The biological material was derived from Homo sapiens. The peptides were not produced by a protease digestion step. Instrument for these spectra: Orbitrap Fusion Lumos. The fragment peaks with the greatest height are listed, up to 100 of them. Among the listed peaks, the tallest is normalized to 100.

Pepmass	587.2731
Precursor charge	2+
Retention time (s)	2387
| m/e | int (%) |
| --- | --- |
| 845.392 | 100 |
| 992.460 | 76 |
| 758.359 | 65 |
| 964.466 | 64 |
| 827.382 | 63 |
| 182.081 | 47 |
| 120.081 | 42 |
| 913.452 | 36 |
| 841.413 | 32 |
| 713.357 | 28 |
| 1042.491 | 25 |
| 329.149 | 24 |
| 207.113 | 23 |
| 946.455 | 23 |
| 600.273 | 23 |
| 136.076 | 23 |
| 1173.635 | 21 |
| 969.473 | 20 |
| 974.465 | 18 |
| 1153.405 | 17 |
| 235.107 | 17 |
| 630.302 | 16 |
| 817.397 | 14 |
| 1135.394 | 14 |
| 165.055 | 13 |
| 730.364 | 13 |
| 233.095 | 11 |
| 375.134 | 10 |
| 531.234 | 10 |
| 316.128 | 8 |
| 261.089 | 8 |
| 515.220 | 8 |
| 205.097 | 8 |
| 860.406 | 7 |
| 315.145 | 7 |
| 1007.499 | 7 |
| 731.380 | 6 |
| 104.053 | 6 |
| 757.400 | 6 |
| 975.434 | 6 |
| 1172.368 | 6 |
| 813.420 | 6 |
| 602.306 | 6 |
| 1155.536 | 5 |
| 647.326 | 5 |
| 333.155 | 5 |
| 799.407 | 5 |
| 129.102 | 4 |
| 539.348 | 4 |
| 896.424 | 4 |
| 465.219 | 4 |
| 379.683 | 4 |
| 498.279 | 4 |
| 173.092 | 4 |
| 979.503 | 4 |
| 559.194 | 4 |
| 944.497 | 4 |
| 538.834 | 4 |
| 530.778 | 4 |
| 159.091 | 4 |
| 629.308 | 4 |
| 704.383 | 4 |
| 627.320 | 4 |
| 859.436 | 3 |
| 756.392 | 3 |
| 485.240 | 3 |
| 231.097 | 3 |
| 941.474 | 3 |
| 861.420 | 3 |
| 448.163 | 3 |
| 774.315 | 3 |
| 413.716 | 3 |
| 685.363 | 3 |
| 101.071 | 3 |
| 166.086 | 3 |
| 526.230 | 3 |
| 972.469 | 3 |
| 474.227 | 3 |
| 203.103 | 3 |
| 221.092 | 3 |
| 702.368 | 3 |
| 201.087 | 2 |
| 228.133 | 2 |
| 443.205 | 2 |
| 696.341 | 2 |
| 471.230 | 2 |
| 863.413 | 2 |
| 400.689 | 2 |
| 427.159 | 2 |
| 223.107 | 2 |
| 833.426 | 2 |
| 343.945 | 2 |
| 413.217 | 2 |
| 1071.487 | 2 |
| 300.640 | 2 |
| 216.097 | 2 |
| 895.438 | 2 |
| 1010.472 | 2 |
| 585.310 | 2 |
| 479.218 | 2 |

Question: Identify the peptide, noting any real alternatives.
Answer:
  MENRVQSFY	0.99

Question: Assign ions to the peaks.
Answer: b7 at 845.392, b8 at 992.460, b6 at 758.359, a8 at 964.466, b7-H2O at 827.382, y1 at 182.081, immonium F at 120.081, y7 at 913.452, y8 at 1042.491, y2 at 329.149, internal-SF-CO at 207.113, immonium Y at 136.076, internal-SF at 235.107, b5 at 630.302, a7 at 817.397, a6 at 730.364, a2 at 233.095, b3 at 375.134, b4 at 531.234, b2 at 261.089, immonium M at 104.053, b8-NH3 at 975.434, a5 at 602.306, y6 at 799.407, y7-NH3 at 896.424, b6 2+ at 379.683, internal-NRVQ at 498.279, immonium Q at 101.071, y4-H2O at 526.230, internal-VQ at 228.133, internal-QS at 216.097, y7-H2O at 895.438
Probable second peptide in the scan: REANELQQW/2 at m/z 587.29, with y1 at 205.097, y2 at 333.155, b4 at 471.230, b5 at 600.273, b6 at 713.357, b7 at 841.413, b8 at 969.473